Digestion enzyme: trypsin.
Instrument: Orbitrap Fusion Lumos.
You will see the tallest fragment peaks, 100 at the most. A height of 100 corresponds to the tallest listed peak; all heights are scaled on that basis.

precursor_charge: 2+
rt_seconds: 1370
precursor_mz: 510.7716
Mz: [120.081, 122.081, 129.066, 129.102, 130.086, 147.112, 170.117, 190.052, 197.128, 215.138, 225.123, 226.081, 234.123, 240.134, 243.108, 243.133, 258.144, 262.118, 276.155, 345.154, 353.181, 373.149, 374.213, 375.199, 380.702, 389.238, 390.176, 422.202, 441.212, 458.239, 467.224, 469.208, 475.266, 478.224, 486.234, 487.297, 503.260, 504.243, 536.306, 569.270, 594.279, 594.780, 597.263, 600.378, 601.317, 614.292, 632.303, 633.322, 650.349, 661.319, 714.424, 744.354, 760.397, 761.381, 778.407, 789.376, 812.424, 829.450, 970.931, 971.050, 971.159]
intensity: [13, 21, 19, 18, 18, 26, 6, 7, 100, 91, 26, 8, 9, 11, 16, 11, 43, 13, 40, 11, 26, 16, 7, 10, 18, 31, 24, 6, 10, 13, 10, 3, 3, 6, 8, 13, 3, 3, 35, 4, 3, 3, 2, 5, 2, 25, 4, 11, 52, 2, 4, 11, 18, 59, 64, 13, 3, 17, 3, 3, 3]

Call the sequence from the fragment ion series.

The precursor has m/z 510.7716 and charge 2+, which gives a neutral mass of 1019.529 Da.

The y-ion series, read from the C-terminus, with a start of 19.018 (water plus a proton):
y1 147.112: +128.094 = K
y2 276.155: +129.043 = E
y3 389.238: +113.083 = L/I
y4 536.306: +147.068 = F
y5 650.349: +114.043 = N
y6 778.407: +128.058 = Q
Interval from the last y ion to the full peptide (MH+): 242.13 = possibly E + L/I, or K + N (order not shown)

b ions in order from the N-terminus, measured from a proton (1.007):
b2 243.133: +242.126 = possibly E + L/I, or K + N (order not shown)
b? 632.303: +389.170 = an unread stretch
Final b -> MH+ less water: 370.22 = an unread stretch

Partial sequence: [gap 242.126]QNFLEK. L = Leu or Ile.

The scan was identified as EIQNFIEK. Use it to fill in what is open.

- EI: calculated 242.127, observed 242.126
Peptide mass: 1019.529 Da (calculated).

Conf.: 99%
Peak assignments: 120.081: immonium F | 129.102: y1-H2O | 130.086: y1-NH3 | 147.112: y1 | 215.138: a2 | 225.123: b2-H2O | 234.123: NF-CO internal | 243.108: QN internal | 243.133: b2 | 258.144: y2-H2O | 262.118: NF internal | 276.155: y2 | 353.181: b3-H2O | 375.199: NFI internal | 380.702: y6-H2O++ | 389.238: y3 | 390.176: QNF internal | 467.224: b4-H2O | 503.260: IQNF internal | 504.243: NFIE internal | 536.306: y4 | 614.292: b5-H2O | 632.303: b5 | 633.322: y5-NH3 | 650.349: y5 | 760.397: y6-H2O | 761.381: y6-NH3 | 778.407: y6